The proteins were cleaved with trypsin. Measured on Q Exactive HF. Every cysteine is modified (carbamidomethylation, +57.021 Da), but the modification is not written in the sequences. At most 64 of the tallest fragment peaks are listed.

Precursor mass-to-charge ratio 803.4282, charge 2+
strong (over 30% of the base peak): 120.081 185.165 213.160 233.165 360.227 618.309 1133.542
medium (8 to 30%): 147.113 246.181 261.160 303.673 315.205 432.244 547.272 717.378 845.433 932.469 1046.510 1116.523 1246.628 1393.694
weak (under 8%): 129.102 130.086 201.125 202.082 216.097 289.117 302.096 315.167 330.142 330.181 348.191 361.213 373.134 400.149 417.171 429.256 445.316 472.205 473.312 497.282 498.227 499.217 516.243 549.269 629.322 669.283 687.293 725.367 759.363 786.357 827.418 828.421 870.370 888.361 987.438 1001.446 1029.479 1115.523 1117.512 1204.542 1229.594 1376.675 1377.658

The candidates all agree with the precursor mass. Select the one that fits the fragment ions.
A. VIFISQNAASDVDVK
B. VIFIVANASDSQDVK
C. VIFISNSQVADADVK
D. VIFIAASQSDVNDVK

C = VIFISNSQVADADVK. Looking at matched b and y ions, we get 10 for A, 9 for B, 15 for C and 9 for D.

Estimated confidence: 99%
Fragment ions:
y1	147.113
y2	246.181
y4	432.244
y5	547.272
y6	618.309
y7	717.378
y8	845.433
y9	932.469
y10	1046.510
y11	1133.542
y12	1246.628
y13	1393.694
b2	213.160
b3	360.227
b4	473.312
y1-H2O	129.102
y1-NH3	130.086
y8-H2O	827.418
y10-NH3	1029.479
y11-H2O	1115.523
y11-NH3	1116.523
y12-NH3	1229.594
y13-NH3	1376.675
a2	185.165
a4	445.316
int. IS	201.125
int. SN	202.082
int. SQ	216.097
int. IF-CO	233.165
int. IF	261.160
int. DAD	302.096
int. ISN	315.167
int. NSQ	330.142
int. FIS-H2O	330.181
int. FIS	348.191
int. ADAD	373.134
int. SNSQ	417.171
imm F	120.081